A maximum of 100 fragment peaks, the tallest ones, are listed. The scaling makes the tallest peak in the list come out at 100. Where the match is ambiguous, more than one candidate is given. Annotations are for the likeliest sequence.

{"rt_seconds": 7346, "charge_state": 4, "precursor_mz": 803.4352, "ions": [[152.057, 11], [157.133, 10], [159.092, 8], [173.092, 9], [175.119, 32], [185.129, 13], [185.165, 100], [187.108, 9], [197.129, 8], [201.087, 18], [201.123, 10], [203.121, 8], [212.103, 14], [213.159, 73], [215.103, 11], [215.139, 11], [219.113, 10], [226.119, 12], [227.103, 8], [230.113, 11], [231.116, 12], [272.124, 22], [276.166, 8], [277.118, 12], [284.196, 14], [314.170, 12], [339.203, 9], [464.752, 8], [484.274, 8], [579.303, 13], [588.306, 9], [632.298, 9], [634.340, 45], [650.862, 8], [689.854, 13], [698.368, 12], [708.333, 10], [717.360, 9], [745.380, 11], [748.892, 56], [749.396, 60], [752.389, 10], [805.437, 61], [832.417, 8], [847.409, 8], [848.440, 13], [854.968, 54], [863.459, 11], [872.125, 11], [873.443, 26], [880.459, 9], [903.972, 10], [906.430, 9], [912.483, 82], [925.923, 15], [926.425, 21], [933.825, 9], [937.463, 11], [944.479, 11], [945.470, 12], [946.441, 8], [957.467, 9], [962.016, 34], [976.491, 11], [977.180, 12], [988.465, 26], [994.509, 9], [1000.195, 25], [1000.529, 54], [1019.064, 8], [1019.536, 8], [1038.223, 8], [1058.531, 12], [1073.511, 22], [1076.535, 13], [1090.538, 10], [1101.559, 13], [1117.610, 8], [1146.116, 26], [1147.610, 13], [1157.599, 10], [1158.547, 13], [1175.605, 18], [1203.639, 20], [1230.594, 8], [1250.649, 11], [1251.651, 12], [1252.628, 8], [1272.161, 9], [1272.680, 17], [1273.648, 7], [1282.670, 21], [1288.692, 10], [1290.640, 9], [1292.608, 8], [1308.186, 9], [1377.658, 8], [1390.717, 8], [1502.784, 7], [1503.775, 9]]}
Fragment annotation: 175.119 is y1 +R, 464.752 is y8++, 634.340 is y11++ +PLE, 698.368 is y12++ +Q, 748.892 is y13++ +T, 805.437 is y14++ +I, 854.968 is y15++ +V, 912.483 is y16++ +D, 962.016 is y17++ +V, 1117.610 is y20++ +PTL, 1146.116 is y21++ +G, 1203.639 is y22++ +D, 1272.161 is y23++ +H, 848.440 is y23+++, 872.125 is y24+++ +A, 1000.195 is y28+++, 213.159 is b2 +VL, 284.196 is b3 +A, 484.274 is b5 +EA, 1175.605 is b12, 588.306 is b12++, 1288.692 is b13 +L, 1502.784 is b15 +VD, 1250.649 is y11-NH3, 689.854 is y12-NH3++, 903.972 is y16-NH3++, 1157.599 is b12-H2O, 579.303 is b12-H2O++, 185.165 is a2, 1147.610 is a12, 157.133 is internal LA-CO, 173.092 is internal AE-CO, 185.129 is internal LA, 187.108 is internal VD-CO, 197.129 is internal PV, 201.087 is internal AE, 212.103 is internal TQ-H2O, 215.103 is internal VD, 215.139 is internal TL, 226.119 is internal QP, 230.113 is internal TQ, 272.124 is internal AEA, 314.170 is internal LAE, 339.203 is internal QPL, 749.396 is y13++ M+1, 1000.529 is y28+++ M+1, 1251.651 is y11-NH3 M+1, 1503.775 is b15 M+1
Match: VLAEAIAHDGPTLVDVITQPLEESNAPVRR - 0.99
Molecular formula: C140H232N40O46
Calculated monoisotopic mass: 3209.7044 Da
Error: +2.3 ppm
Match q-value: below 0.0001
Source protein: Acetolactate synthase, large subunit, putative (SPOA0418, Q5LKG3)

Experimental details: Organisms in this study: Alteromonas macleodii and Ruegeria pomeroyi DSS-3. The sample: strain: DSS-3; material: cells; medium: glucose + acetate. The enzyme used for digestion was trypsin. Acquired on Orbitrap Fusion.